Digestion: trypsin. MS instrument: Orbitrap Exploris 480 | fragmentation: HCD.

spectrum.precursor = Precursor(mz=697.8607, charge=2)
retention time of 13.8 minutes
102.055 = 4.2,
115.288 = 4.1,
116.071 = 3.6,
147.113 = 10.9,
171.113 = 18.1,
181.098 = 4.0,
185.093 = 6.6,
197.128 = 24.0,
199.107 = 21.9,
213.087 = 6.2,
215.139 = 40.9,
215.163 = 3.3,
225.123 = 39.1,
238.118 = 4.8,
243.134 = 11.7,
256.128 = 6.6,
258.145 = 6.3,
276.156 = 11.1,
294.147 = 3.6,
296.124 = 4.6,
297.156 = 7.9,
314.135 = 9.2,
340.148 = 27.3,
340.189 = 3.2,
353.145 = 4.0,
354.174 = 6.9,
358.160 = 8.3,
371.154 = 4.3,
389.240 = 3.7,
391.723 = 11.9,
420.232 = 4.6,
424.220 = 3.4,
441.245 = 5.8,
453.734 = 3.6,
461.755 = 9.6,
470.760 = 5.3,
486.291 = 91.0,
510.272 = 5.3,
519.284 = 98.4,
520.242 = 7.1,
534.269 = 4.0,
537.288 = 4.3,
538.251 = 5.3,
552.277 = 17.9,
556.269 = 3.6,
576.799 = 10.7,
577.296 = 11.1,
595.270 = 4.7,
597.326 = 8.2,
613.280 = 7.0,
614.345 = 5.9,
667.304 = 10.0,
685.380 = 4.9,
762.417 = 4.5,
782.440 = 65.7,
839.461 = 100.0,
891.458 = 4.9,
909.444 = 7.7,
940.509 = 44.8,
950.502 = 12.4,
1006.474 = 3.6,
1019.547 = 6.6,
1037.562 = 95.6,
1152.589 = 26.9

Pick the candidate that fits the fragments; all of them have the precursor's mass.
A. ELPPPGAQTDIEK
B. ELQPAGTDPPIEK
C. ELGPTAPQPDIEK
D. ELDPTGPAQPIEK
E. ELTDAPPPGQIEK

Candidate D. Counting the matched b and y ions gives 9 for A, 9 for B, 8 for C, 21 for D and 7 for E.

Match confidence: 99%
Peaks accounted for: y1 = 147.113 | y2 = 276.156 | y3 = 389.240 | y4 = 486.291 | y5 = 614.345 | y6 = 685.380 | y7 = 782.440 | y7^2 = 391.723 | y8 = 839.461 | y8^2 = 420.232 | y9 = 940.509 | y9^2 = 470.760 | y10 = 1037.562 | y10^2 = 519.284 | y11 = 1152.589 | y11^2 = 576.799 | b2 = 243.134 | b3 = 358.160 | b5 = 556.269 | b6 = 613.280 | b10 = 1006.474 | y2-H2O = 258.145 | y5-NH3 = 597.326 | y9-H2O^2 = 461.755 | y10-H2O = 1019.547 | y10-H2O^2 = 510.272 | b2-H2O = 225.123 | b3-H2O = 340.148 | b5-H2O = 538.251 | b6-H2O = 595.270 | a1 = 102.055 | a2 = 215.139 | internal-PT-CO = 171.113 | internal-PT-H2O = 181.098 | internal-DP-CO = 185.093 | internal-PT = 199.107 | internal-DP = 213.087 | internal-PTG-H2O = 238.118 | internal-PTG = 256.128 | internal-DPT-H2O = 296.124 | internal-PAQ = 297.156 | internal-DPT = 314.135 | internal-PIE = 340.189 | internal-DPTG = 371.154 | internal-PTGPA = 424.220 | internal-PTGPAQ = 552.277 | y11^2 isotope = 577.296